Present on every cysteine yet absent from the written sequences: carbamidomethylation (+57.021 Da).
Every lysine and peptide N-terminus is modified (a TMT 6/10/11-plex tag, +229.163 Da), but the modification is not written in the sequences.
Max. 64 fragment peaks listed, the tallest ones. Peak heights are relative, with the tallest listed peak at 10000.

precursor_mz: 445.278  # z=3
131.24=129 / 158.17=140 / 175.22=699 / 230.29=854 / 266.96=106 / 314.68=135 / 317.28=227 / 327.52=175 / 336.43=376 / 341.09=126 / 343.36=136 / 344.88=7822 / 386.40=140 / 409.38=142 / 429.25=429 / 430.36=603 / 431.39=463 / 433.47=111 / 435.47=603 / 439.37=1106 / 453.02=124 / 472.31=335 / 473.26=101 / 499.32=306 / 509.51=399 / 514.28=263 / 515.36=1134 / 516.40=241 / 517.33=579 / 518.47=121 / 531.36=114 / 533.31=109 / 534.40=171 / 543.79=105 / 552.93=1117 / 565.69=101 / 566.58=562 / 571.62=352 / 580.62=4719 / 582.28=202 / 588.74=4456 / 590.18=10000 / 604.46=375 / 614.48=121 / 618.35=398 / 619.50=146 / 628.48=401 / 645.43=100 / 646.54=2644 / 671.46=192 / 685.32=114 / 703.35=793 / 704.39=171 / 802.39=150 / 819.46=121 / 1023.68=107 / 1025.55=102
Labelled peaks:
  175.22 y1 +R
  344.88 y4^2+ +GVK
  230.29 y4^3+
  509.51 y7^2+ +LSE
  317.28 b1 +S
  430.36 b2 +L
  517.33 b3 +S
  646.54 b4 +E
  703.35 b5 +G
  580.62 b7^2+ +VK
  515.36 y2-17
  499.32 b3-18
  628.48 b4-18
  571.62 b7-18^2+
  439.37 precursor-18^3+
  516.40 y2-17 isotope
  518.47 b3 isotope
  704.39 b5 isotope
Peptide matches:
1. SLSEGVKR 0.99
PTMs: only the fixed ones | Bonds covered: 6 of 7 | Protein's organism: Paratrimastix pyriformis | Measured neutral mass: 1332.812 Da | Order taken from the database: V6-K7

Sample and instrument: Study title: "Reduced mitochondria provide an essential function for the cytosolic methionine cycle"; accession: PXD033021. The sample was sourced from Paratrimastix pyriformis. Sample details: material: cells; tmt channels: differential centrifugation subcellular fractions (LOPIT). Proteins were proteolysed with trypsin. Setup: Orbitrap Fusion, CID. Fragment tolerance: 0.5 m/z.